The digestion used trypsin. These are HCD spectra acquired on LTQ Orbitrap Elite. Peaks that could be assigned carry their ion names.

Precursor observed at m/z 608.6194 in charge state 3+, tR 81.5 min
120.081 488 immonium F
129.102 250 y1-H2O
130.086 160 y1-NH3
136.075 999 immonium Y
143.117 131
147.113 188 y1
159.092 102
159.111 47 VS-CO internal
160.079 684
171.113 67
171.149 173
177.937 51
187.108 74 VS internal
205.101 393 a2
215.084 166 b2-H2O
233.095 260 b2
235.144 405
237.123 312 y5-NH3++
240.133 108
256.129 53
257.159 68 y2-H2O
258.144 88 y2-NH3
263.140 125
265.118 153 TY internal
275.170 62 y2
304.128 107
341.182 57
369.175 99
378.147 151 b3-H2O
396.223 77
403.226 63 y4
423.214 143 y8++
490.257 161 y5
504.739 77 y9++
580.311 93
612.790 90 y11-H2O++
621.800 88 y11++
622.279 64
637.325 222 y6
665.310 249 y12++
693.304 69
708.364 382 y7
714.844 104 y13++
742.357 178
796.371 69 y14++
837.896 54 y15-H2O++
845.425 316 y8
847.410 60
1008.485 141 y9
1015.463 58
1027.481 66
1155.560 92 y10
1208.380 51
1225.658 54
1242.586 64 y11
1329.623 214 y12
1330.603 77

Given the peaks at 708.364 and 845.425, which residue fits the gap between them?
The residue mass of histidine (H) is 137.059, which matches the gap of 137.061.

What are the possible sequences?
MTYVSSFYHAFSGAQK [99%]

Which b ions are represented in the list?
b2.